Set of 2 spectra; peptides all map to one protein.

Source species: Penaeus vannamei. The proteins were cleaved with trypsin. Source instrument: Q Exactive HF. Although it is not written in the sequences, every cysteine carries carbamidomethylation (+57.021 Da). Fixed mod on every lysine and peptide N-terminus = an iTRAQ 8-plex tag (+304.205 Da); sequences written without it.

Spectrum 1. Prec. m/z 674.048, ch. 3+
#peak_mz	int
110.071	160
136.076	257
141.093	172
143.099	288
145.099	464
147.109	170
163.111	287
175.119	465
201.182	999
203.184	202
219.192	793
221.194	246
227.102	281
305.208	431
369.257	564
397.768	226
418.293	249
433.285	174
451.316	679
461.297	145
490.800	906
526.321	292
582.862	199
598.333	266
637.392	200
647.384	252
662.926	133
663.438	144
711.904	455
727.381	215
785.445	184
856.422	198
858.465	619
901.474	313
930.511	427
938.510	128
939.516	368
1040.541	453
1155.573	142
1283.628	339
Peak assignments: y1+ at 175.119, y4+ at 598.333, y5+ at 727.381, y6+ at 856.422, y8+ at 1040.541, y9+ at 1155.573, y11+ at 1283.628, b1++ at 369.257, b2++ at 397.768, b3++ at 433.285, b4++ at 490.800, b5++ at 526.321, b6++ at 582.862, b7++ at 647.384, b8++ at 711.904, b9++ at 785.445, imm(Y) at 136.076
Peptide candidates: {"KGADALEEFLYR": "very high"}

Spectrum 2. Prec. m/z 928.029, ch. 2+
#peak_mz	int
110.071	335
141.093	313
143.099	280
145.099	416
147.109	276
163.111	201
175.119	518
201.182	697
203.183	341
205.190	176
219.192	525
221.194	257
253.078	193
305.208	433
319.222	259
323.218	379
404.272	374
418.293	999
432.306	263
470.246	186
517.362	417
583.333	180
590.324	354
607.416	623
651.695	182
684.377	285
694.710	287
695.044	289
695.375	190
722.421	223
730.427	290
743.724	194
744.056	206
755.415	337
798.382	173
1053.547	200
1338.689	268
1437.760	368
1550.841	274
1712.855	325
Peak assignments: y1+ at 175.119, y2+ at 607.416, y6+ at 1053.547, y8+ at 1338.689, y9+ at 1437.760, b1+ at 418.293, b2+ at 517.362
Peptide candidates: {"IVWVSEDDKR": "very high"}

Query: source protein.
RNA helicase (C7M84_006115, A0A3R7PL42).

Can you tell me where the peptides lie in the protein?
IVWVSEDDKR (502-511), KGADALEEFLYR (556-567).

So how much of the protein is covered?
22 of its 770 residues (3%).